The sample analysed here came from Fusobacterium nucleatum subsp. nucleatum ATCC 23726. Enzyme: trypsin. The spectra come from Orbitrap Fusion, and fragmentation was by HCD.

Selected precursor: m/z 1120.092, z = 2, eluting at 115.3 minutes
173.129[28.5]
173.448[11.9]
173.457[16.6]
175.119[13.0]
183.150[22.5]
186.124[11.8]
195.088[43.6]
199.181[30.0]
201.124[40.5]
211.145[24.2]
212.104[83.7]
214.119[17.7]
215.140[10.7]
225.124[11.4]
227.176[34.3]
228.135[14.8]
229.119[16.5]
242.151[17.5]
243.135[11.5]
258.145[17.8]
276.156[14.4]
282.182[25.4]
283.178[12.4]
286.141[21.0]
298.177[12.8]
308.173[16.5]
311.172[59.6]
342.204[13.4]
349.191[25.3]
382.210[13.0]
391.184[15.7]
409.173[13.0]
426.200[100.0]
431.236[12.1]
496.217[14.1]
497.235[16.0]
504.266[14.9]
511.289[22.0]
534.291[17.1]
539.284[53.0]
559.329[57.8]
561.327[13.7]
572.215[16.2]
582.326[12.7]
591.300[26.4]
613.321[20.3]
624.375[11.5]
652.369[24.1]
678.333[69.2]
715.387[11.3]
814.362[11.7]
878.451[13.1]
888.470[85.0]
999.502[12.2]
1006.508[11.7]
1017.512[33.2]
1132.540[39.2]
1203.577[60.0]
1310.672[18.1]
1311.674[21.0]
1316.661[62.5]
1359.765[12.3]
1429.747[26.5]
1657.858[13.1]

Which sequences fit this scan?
{"SLAPNVDLILADEPISSLDEK": "99%"}

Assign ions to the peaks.
* 173.13 = a2
* 201.12 = b2
* 258.15 = y2-H2O
* 276.16 = y2
* 282.18 = int LAP
* 298.18 = int PIS
* 311.17 = int PNV
* 342.20 = int DLI
* 382.21 = int APNV
* 391.18 = y3
* 426.20 = int PNVD
* 504.27 = y4
* 539.28 = int PNVDL
* 582.33 = b6
* 591.30 = y5
* 613.32 = int PISSLD
* 652.37 = int PNVDLI
* 678.33 = y6
* 888.47 = y8
* 999.50 = y9-H2O
* 1017.51 = y9
* 1132.54 = y10
* 1203.58 = y11
* 1316.66 = y12
* 1429.75 = y13
* 1657.86 = y15

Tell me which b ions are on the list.
b2 and b6.

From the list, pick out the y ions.
y2, y3, y4, y5, y6, y8, y9, y10, y11, y12, y13 and y15.

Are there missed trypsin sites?
No, none.